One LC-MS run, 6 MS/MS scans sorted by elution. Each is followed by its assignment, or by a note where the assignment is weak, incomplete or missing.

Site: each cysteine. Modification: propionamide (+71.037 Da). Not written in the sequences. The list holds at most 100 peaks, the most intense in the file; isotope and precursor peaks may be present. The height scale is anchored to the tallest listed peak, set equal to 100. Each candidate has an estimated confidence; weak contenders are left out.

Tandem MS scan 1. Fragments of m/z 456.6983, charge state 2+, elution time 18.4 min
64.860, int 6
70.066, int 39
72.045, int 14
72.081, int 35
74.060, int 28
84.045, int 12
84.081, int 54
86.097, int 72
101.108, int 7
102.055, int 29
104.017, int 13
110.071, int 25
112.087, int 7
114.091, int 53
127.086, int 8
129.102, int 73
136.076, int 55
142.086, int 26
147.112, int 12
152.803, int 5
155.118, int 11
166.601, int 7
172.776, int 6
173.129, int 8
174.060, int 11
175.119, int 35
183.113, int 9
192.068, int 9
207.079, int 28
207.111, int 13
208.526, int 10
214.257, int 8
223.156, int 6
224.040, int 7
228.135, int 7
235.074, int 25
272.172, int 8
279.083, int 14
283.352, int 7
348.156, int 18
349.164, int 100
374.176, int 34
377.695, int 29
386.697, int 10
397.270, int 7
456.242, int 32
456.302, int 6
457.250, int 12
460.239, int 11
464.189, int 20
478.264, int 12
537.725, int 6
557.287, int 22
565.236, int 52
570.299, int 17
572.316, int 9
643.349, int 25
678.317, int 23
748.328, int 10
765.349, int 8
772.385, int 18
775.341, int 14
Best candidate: M[Oxidation]SITDCR [99%]
Precursor error: -2.2 ppm; Bond coverage: 6 of 6; Taxon: Bos taurus
Peaks accounted for:
349.164,y2
86.097,imm(L/I)
565.236,y4
175.119,y1
374.176,y6-H2O^2
207.079,a2
74.060,imm(T)
235.074,b2
678.317,y5
464.189,y3
348.156,b3
748.328,y6-NH3
765.349,y6
112.087,imm(R-NH3)

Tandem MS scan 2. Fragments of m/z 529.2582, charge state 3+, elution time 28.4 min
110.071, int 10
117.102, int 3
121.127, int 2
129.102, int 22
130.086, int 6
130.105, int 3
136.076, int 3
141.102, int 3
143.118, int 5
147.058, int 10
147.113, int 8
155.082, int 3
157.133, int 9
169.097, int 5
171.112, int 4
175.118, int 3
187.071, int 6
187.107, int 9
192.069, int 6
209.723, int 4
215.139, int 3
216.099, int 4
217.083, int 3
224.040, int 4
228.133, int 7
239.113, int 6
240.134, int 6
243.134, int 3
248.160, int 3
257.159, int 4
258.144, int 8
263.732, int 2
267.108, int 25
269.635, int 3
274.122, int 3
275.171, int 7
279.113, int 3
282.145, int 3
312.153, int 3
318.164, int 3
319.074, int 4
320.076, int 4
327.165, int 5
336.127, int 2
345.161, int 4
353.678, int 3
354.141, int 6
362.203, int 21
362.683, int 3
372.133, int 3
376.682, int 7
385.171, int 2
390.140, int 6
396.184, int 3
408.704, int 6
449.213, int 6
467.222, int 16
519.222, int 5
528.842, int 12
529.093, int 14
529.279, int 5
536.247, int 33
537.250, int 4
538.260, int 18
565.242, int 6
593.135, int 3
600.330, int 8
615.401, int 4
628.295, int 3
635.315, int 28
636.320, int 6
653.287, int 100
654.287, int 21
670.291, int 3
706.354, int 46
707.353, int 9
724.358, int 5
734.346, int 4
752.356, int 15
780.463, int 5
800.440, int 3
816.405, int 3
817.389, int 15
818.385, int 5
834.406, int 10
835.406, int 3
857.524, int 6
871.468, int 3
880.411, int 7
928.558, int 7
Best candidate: HESLADVQAVCSQK [99%]
Precursor error: -2.4 ppm; Bond coverage: 12 of 13; Taxon: Bos taurus
Peaks accounted for:
653.287,b6
706.354,y6
536.247,y4
635.315,y5
267.108,b2
129.102,y1-H2O
362.203,y3
654.287,b6 M+1
538.260,b5
467.222,b4
817.389,y7-NH3
752.356,b7
110.071,imm(H)
834.406,y7
707.353,y6 M+1
258.144,y2-NH3
147.113,y1
880.411,b8
275.171,y2
376.682,b7^2
228.133,int. VQ
449.213,b4-H2O
408.704,y7-H2O^2
354.141,b3
239.113,a2
187.071,int. AD
636.320,y5 M+1
390.140,int. CSQ
130.086,y1-NH3
143.118,int. AV-CO
818.385,y7-NH3 M+1
519.222,y4-NH3
724.358,a7
216.099,int. SQ
257.159,y2-H2O
345.161,int. AVC
537.250,y4 M+1
734.346,b7-H2O
171.112,int. AV
835.406,y7 M+1
130.105,y1-H2O M+1
816.405,y7-H2O
274.122,int. VC
353.678,y6^2
269.635,b5^2
318.164,y5^2
372.133,int. CSQ-H2O
217.083,int. ES
336.127,b3-H2O

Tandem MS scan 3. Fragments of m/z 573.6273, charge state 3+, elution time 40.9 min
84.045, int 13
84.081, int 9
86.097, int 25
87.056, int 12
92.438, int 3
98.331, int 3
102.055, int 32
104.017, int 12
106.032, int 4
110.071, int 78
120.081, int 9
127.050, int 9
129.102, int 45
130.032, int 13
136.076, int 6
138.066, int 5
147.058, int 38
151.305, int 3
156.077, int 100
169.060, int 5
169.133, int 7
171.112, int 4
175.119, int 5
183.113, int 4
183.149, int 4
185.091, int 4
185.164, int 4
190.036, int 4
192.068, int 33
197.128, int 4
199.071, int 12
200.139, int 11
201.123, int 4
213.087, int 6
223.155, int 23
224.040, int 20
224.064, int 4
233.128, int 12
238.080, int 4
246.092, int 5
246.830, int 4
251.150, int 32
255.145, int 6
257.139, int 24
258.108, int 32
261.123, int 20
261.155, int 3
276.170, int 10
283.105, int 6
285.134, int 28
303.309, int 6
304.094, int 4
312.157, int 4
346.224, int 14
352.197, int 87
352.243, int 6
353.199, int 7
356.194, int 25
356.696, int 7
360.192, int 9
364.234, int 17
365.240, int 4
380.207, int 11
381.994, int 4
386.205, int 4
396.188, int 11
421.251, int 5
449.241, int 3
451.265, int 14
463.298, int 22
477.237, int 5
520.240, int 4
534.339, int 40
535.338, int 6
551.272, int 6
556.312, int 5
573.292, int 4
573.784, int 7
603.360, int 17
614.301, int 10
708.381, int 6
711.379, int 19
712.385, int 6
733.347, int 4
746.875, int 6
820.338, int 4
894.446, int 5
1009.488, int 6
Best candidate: HIIVACEGNPYVPVH [99%]
Precursor error: -0.5 ppm; Bond coverage: 11 of 14
Peaks accounted for:
156.077,y1
352.197,y3
110.071,imm(H)
534.339,b5
251.150,b2
102.055,imm(E)
86.097,imm(L/I)
356.194,y6^2
223.155,a2
463.298,b4
261.123,int. PY
711.379,y6
364.234,b3
451.265,y4
346.224,b3-H2O
84.045,imm(E-H2O)
87.056,imm(N)
233.128,int. PY-CO
360.192,int. PYV
353.199,y3 M+1
356.696,y6^2 M+1
169.133,int. VP-CO
708.381,b6
712.385,y6 M+1
255.145,y2
535.338,b5 M+1
136.076,imm(Y)
246.092,int. AC
556.312,int. PYVPV
894.446,b8
138.066,y1-H2O
197.128,int. VP
304.094,int. CE
171.112,int. VA
365.240,b3 M+1

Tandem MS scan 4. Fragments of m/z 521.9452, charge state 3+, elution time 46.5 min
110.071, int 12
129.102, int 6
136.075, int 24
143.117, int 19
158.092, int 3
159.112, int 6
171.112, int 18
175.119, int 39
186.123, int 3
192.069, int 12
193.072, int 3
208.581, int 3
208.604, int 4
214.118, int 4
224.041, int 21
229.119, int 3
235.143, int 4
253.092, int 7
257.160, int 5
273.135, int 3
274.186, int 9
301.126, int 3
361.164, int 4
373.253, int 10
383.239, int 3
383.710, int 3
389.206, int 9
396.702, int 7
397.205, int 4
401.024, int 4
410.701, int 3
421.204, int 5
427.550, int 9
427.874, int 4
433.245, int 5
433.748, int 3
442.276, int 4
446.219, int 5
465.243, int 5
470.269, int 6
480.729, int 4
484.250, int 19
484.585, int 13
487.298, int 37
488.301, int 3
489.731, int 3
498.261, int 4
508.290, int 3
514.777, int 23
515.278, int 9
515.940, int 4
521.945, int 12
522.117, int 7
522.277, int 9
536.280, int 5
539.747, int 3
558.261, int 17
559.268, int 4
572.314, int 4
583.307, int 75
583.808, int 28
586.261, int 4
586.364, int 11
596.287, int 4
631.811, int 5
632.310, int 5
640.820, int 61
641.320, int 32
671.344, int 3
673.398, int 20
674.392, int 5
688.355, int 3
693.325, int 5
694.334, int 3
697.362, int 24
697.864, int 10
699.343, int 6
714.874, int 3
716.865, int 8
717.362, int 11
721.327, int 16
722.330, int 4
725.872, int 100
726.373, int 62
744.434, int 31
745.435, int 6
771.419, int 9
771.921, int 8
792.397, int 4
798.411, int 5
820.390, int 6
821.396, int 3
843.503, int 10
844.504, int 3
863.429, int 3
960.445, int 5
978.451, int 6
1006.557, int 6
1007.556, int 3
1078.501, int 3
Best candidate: LGIDHYVASVNVVR with a sodium ion in place of a proton (+21.982 Da); the site is not settled [90%]
Taxon: Mus musculus
Peaks accounted for:
725.872,y13^2
726.373,y13^2 M+1
640.820,y11^2
175.119,y1
487.298,y4
641.320,y11^2 M+1
744.434,y7
136.075,imm(Y)
697.362,y12^2
673.398,y6
484.250,y13^3
143.117,a2
171.112,b2
558.261,b5
721.327,b6
484.585,y13^3 M+1
521.945,parent^3
110.071,imm(H)
586.364,y5
717.362,y13-NH3^2
697.864,y12^2 M+1
373.253,y3
843.503,y8
274.186,y2
427.550,y11^3
522.277,parent^3 M+1
716.865,y13-H2O^2
470.269,y4-NH3
820.390,b7
1006.557,y9
745.435,y7 M+1
978.451,b9
257.160,y2-NH3
446.219,b8^2
421.204,b4
465.243,y12^3
960.445,b9-H2O
631.811,y11-H2O^2
632.310,y11-H2O^2 M+1
480.729,b9-H2O^2
596.287,b11^2
361.164,b6^2
722.330,b6 M+1
572.314,y10^2
792.397,a7
515.940,parent-H2O^3
214.118,int. VN
559.268,b5 M+1
488.301,y4 M+1
158.092,y1-NH3
410.701,b7^2
489.731,b9^2
821.396,b7 M+1
844.504,y8 M+1
688.355,y12-H2O^2
1007.556,y9 M+1
186.123,int. VN-CO

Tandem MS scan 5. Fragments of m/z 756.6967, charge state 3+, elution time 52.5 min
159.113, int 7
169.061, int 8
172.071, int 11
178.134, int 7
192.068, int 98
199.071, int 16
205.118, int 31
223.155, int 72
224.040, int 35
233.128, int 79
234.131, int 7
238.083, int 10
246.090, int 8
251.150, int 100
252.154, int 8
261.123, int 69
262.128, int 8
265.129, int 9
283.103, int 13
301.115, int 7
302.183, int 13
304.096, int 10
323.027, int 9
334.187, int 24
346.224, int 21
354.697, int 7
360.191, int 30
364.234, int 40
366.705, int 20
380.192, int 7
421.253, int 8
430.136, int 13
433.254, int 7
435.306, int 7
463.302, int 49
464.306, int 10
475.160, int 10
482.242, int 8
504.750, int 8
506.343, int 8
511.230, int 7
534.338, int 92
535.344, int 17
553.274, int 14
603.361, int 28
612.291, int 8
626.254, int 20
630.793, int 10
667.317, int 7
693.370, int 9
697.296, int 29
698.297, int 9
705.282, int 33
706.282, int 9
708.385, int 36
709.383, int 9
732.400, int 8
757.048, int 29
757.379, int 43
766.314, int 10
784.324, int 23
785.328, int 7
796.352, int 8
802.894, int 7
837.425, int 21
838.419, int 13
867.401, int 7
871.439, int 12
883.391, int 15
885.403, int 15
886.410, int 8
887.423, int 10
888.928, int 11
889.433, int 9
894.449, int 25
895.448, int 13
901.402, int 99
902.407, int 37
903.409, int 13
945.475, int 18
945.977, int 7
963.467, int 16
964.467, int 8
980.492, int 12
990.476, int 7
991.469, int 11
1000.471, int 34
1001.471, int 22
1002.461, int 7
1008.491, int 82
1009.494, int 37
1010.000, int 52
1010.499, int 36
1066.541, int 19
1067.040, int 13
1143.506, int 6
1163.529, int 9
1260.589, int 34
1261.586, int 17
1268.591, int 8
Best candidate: HIIVACEGNPYVPEHFDASV [75%]
Peaks accounted for:
251.150,b2
901.402,y8
534.338,b5
1008.491,b9
233.128,int. PY-CO
223.155,a2
261.123,int. PY
463.302,b4
364.234,b3
902.407,y8 M+1
1009.494,b9 M+1
1010.499,b9 M+2
708.385,b6
1260.589,y11
1000.471,y9
205.118,y2
360.191,int. PYV
697.296,int. PEHFDA
894.449,b8
1001.471,y9 M+1
346.224,b3-H2O
837.425,b7
626.254,int. PEHFD
1261.586,y11 M+1
535.344,b5 M+1
883.391,y8-H2O
553.274,b10^2
903.409,y8 M+2
895.448,b8 M+1
283.103,int. EGN-H2O
980.492,a9
991.469,b9-NH3
172.071,int. GN
464.306,b4 M+1
630.793,y11^2
475.160,int. CEGN
304.096,int. CE
709.383,b6 M+1
1163.529,y10
698.297,int. PEHFDA M+1
252.154,b2 M+1
504.750,b9^2
506.343,a5
262.128,int. PY M+1
246.090,int. AC
511.230,int. PEHF
234.131,int. PY-CO M+1
301.115,int. EGN
354.697,b6^2
435.306,a4
990.476,b9-H2O

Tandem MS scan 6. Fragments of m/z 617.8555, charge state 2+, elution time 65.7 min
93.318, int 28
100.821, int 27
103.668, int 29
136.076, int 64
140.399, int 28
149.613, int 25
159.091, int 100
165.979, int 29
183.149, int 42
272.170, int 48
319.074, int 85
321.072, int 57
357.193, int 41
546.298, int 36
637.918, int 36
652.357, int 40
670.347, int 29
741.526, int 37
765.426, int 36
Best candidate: LGWLLSHGVPR [75%]
Peaks accounted for:
159.091,imm(W)
272.170,y2
357.193,b3
652.357,y6
765.426,y7

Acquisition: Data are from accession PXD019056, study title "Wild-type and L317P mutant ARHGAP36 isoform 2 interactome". Sample species: Mus musculus. Sample details: strain: NIH-3T3; material: fibroblast cells; treatment: retroviral transduction of ARHGAP36-LAP; time: 24 hours after transduction; medium: DMEM with 10% calf serum; extract: LAP tandem affinity purification (anti-GFP and S-protein beads), on-bead digest. The digestion used trypsin.